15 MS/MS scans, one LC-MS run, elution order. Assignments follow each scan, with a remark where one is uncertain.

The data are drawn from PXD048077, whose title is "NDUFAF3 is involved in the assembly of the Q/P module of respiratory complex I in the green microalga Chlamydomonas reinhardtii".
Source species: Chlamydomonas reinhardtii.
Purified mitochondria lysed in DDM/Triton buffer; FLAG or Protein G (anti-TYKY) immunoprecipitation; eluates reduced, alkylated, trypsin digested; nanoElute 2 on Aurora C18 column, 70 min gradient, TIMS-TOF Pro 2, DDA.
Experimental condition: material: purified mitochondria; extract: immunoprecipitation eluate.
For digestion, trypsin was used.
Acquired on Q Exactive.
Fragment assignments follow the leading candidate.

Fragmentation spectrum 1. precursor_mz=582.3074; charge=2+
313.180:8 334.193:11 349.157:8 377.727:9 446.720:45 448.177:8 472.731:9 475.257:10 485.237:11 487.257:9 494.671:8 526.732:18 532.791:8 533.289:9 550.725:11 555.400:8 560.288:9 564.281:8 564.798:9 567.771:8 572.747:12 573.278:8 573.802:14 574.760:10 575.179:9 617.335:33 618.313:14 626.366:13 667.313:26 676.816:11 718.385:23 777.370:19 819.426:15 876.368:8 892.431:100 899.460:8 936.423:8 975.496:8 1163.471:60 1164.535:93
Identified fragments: y5 = 475.26, y7 +AA = 617.34, y8 +T = 718.39, y9 +T = 819.43, b7 = 618.31, y11-18^2+ = 487.26, precursor-17^2+ = 573.80
Leading candidate: ATATTTAAAAGTR
ID confidence: 0.90
Protein: Uncharacterized protein (CHLRE_17g743597v5, A0A2K3CRX4); Position in protein: 234-246; Species: Chlamydomonas reinhardtii; Precursor neutral mass: 1162.600 Da

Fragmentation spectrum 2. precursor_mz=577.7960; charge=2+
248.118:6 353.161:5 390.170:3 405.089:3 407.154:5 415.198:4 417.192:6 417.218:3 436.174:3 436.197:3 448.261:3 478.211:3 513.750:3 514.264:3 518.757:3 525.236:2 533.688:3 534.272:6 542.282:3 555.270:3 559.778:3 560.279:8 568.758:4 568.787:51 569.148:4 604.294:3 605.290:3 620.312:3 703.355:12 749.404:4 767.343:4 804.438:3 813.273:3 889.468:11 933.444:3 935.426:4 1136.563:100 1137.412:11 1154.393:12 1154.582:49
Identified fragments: y6 = 604.29, y7 +V = 703.36, y9 +SV = 889.47, b3 +QHS = 353.16, b2-18 = 248.12, b5-17 = 534.27, b6-18 = 620.31, b9-18 = 933.44, precursor-18^2+ = 568.79, precursor = 1154.58
Leading candidate: QHSVVSTPDGK
ID confidence: 0.90
Protein: Aminomethyltransferase (CHLRE_03g193750v5, A0A2K3DYI9); Position in protein: 343-353; Species: Chlamydomonas reinhardtii; Precursor neutral mass: 1153.577 Da

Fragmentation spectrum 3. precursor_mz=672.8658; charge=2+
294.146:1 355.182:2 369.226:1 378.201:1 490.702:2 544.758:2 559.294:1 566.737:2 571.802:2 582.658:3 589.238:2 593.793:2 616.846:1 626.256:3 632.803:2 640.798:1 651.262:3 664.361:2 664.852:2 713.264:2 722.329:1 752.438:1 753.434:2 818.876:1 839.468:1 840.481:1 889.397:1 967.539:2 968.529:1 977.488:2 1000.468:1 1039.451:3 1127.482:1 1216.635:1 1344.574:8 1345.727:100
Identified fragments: y4 = 378.20, y11^2+ = 559.29, b7 = 752.44, b8 +S = 839.47, b9 +Q = 967.54, precursor-17^2+ = 664.36
Leading candidate: ARPSVIQSQSGSK
ID confidence: 0.90
Protein: Prohibitin (CHLRE_02g088000v5, A8I8V6); Position in protein: 81-93; Species: Chlamydomonas reinhardtii; Precursor neutral mass: 1343.717 Da

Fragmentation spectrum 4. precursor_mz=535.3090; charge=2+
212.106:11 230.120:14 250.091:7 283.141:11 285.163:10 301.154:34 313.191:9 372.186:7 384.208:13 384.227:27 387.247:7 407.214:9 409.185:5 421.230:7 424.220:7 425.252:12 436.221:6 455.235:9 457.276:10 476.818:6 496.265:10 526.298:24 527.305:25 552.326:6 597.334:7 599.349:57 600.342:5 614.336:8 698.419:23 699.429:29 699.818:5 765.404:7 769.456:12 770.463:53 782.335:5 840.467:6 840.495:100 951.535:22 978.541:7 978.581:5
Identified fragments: y5 = 457.28, y7 +AA = 599.35, y8 +V = 698.42, y9 +A = 769.46, y10 +A = 840.50, b3 +TQA = 301.15, b4 +A = 372.19, y11-17 = 951.54, b2-18 = 212.11, b3-18 = 283.14, precursor-18^2+ = 526.30
Leading candidate: TQAAVAAAAAPK
ID confidence: 0.90
Protein: Phosphate acetyltransferase (CHLRE_17g699000v5, A0A2K3CNT9); Position in protein: 805-816; Species: Chlamydomonas reinhardtii; Precursor neutral mass: 1068.603 Da

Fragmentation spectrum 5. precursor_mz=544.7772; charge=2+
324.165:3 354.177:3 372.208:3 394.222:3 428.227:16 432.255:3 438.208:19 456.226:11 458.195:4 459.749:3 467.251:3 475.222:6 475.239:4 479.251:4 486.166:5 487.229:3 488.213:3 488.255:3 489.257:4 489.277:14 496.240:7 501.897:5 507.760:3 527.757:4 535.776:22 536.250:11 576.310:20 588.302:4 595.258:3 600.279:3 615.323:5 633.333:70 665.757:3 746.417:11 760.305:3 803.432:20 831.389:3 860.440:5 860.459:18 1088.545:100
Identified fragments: y5 = 489.28, y9 = 803.43, y10 +G = 860.46, b9 = 600.28, y13-17^2+ = 507.76, precursor-18^2+ = 535.78, precursor = 1088.55
Leading candidate: GGGGGLSGGSGGIR
ID confidence: 0.50
Lower-ranked matches: GGGGGLGSGSGGIR [0.10]
Precursor neutral mass: 1087.540 Da

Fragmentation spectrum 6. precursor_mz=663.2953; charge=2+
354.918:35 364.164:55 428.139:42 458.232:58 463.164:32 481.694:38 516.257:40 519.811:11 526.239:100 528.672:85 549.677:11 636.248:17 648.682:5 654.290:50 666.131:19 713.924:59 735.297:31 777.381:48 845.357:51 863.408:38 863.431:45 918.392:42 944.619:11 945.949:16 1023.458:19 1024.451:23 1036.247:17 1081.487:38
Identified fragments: y3 +C[Carbamidomethyl]GK = 364.16, y8 = 863.43, y9 +C[Carbamidomethyl] = 1023.46, b5 = 463.16, b9-18 = 845.36, precursor-18^2+ = 654.29
Leading candidate: SGTGC[Carbamidomethyl]TEIGVC[Carbamidomethyl]GK
ID confidence: 0.90
Precursor neutral mass: 1324.576 Da

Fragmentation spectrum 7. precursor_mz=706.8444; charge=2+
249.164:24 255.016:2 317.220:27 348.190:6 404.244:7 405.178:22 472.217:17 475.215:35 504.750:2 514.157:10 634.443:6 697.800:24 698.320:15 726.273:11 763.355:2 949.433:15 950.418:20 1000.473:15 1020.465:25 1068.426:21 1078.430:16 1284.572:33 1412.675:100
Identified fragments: y3 +VAK = 317.22, y9 = 949.43, y9^2+ = 475.22, y10 +A = 1020.47, y12 +TY = 1284.57, b7-18 = 763.36, b10-18 = 1078.43, precursor-17^2+ = 698.32, precursor = 1412.68
Leading candidate: KTYADMAGEEVAK
ID confidence: 0.90
Protein: CR057 protein (CHLRE_03g172300v5, Q84X74); Position in protein: 143-155; Species: Chlamydomonas reinhardtii; Precursor neutral mass: 1411.674 Da

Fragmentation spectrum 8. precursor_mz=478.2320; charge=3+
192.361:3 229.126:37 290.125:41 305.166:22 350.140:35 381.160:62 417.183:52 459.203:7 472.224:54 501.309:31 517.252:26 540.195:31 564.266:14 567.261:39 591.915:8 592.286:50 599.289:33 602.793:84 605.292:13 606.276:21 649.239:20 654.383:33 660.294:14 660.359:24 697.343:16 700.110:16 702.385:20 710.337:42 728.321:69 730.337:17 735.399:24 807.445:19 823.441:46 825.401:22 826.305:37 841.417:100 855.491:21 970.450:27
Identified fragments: y5 = 599.29, y6 +E = 728.32, y7 +I = 841.42, y8 +E = 970.45, y9^2+ +Y = 567.26, y10^2+ +A = 602.79, y11^2+ +D = 660.29, precursor-18^3+ = 472.22
Leading candidate: LDAYEIEASHER
ID confidence: 0.99
Protein: F-ATPase gamma subunit (CHLRE_15g635850v5, A0A2K3CWG2); Position in protein: 235-246; Species: Chlamydomonas reinhardtii; Precursor neutral mass: 1431.674 Da

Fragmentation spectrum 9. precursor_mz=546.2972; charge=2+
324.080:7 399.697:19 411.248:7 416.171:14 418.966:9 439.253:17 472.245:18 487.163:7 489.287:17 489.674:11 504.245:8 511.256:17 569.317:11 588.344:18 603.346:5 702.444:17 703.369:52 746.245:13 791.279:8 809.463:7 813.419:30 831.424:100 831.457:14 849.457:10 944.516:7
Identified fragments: y4 = 489.29, y5 +V = 588.34, y6 +D = 703.37, y7 +Q = 831.42, y8 +L = 944.52, b4 = 504.25, y4-17 = 472.25, y7-18 = 813.42
Leading candidate: FLQDVNSLR
ID confidence: 0.99
Protein: Peroxisomal biogenesis factor 11 (CHLRE_12g540500v5, A0A2K3D6X8); Position in protein: 69-77; Species: Chlamydomonas reinhardtii; Precursor neutral mass: 1090.580 Da

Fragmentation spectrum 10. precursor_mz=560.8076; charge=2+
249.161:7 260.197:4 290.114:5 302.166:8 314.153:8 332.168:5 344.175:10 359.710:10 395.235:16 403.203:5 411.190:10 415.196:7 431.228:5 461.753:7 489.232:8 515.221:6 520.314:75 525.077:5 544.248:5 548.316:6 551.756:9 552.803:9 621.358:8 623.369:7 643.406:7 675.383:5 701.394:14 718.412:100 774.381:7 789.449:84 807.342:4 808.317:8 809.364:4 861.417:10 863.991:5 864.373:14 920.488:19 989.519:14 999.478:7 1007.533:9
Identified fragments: y2 +IK = 260.20, y4 +PY = 520.31, y5 +T = 621.36, y6 +P = 718.41, y6^2+ = 359.71, y7 +A = 789.45, y7^2+ = 395.24, y8 +M = 920.49, y9 +S = 1007.53, b3 +LSM = 332.17, b4 +A = 403.20, b8 = 861.42, y6-17 = 701.39, y9-18 = 989.52, b3-18 = 314.15
Leading candidate: LSMAPTPYIK
ID confidence: 0.99
Precursor neutral mass: 1119.601 Da

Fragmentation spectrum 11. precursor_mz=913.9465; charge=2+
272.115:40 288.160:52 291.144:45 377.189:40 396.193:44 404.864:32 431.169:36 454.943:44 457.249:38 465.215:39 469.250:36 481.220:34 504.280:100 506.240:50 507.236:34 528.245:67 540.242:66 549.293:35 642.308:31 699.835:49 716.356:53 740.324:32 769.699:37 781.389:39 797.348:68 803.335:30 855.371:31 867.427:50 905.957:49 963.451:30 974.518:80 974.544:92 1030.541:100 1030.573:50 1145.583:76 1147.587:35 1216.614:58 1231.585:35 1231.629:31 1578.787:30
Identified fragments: y5 = 504.28, y11 = 1030.54, y12 +D = 1145.58, y13 +A = 1216.61, y16^2+ +GSA = 716.36, y17 +F = 1578.79, b3 +FTF = 396.19, b5 +GS = 540.24, b8 +AAD = 797.35, y17-17^2+ = 781.39
Leading candidate: FTFGSAADGPTASLGSNVK
ID confidence: 0.90
Protein: Mitochondrial NADH:ubiquinone oxidoreductase 19 kDa subunit (CHLRE_09g416150v5, Q6QAY3); Position in protein: 34-52; Species: Chlamydomonas reinhardtii; Precursor neutral mass: 1825.878 Da

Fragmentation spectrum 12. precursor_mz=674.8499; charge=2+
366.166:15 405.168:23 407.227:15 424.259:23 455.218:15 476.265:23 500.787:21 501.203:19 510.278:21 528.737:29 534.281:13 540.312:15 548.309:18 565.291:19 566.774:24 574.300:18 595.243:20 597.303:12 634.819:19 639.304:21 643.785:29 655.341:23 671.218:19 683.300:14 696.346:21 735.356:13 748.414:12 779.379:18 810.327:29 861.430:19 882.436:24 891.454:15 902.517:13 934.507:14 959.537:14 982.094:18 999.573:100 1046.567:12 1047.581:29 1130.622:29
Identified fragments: y4 = 476.27, y8 = 902.52, y9 +P = 999.57, y10 +M = 1130.62
Leading candidate: AM[Oxidation]MPELLASIEK
ID confidence: 0.75
Lower-ranked matches: AMM[Oxidation]PELLASIEK [0.15]
Precursor neutral mass: 1347.685 Da

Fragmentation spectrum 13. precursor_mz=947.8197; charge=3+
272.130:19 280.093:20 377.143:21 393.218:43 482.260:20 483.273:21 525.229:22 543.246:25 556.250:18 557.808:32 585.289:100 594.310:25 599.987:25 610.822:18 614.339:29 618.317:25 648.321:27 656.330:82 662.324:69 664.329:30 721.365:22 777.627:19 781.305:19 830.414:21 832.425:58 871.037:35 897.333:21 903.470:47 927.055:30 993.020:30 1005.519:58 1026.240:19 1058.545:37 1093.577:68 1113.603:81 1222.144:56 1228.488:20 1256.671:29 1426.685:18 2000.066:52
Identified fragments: y5 = 662.32, y7 +GL = 832.43, y8 +A = 903.47, y10 +PI = 1113.60, y18 = 2000.07, y20^2+ +AD = 1093.58, y24^2+ = 1256.67, b6 = 585.29, b7 +A = 656.33, b20^2+ = 1005.52, y2-17 = 272.13
Leading candidate: EAEAALAADPAANKEYLPIAGLPEFNR
ID confidence: 0.90
Protein: Aspartate aminotransferase (CHLRE_09g387726v5, A8J129); Position in protein: 75-101; Species: Chlamydomonas reinhardtii; Precursor neutral mass: 2840.437 Da

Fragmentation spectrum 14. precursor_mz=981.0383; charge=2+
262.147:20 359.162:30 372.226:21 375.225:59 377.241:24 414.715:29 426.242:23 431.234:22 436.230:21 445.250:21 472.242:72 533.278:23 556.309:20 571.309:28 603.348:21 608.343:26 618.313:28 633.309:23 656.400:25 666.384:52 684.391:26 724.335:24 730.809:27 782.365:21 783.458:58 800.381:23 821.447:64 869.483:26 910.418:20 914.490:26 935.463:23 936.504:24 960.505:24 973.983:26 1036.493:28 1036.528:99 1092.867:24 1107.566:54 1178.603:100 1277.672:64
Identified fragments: y3 +LDK = 375.23, y7 = 821.45, y9 +TN = 1036.53, y10 +A = 1107.57, y11 +A = 1178.60, y12 +V = 1277.67, b5 = 472.24, b7 +IV = 684.39, b8 +V = 783.46, y18-18^2+ = 936.50, b7-18 = 666.38, a7 = 656.40
Leading candidate: ATEGIIVVAATNFAEVLDK
ID confidence: 0.90
Protein: AAA+ ATPase domain-containing protein (CHLRE_13g568400v5, A0A2K3CZG9); Position in protein: 385-403; Species: Chlamydomonas reinhardtii; Precursor neutral mass: 1960.062 Da

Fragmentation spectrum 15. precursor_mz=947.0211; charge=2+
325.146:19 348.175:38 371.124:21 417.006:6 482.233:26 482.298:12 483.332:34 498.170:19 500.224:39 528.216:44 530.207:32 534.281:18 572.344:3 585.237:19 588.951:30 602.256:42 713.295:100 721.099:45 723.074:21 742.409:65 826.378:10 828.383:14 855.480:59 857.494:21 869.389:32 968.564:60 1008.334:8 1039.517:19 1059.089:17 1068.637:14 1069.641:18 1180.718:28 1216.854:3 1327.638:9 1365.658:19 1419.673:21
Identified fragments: y6 = 742.41, y7 +L = 855.48, y8 +L = 968.56, y10 +IV = 1180.72, b5 = 528.22, b6 +G = 585.24, b7 +Q = 713.30, b8 +I = 826.38
Leading candidate: [Gln->pyro-Glu]-QMGDLGQIVLLPELDIR
ID confidence: 0.90
Protein: Putative NADH:ubiquinone oxidoreductase 39 kDa subunit (CHLRE_10g434450v5, Q6V506); Position in protein: 96-112; Species: Chlamydomonas reinhardtii; Precursor neutral mass: 1892.028 Da